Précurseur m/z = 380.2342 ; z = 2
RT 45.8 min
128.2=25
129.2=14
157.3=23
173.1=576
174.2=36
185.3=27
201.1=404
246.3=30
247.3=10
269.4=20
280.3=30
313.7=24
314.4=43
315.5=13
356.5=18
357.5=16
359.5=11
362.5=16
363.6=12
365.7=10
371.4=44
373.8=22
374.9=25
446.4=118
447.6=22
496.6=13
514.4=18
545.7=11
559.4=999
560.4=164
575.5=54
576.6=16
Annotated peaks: 173.1 a2+ | 201.1 b2+ | 246.3 y2+ | 280.3 y5++ | 314.4 b3+ | 371.4 p-H2O++ | 446.4 y4+ | 447.6 y4+ iso1 | 559.4 y5+ | 560.4 y5+ iso1
Peptide matches: {"AELLSVK": "35%", "VTIAEVK": "20%", "anything else": "45%"}
The evidence is split between these peptides.

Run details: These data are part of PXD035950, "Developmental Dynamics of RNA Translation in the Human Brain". Sampled organism(s): Homo sapiens. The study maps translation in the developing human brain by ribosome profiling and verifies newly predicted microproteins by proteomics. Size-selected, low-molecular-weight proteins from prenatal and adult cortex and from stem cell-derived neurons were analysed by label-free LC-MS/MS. Conditions of this sample: material: neurons. Proteolytic enzyme: trypsin. Spectra were recorded on LTQ Orbitrap Velos using CID fragmentation. Fragments were measured at unit resolution, so match them within 0.5 m/z.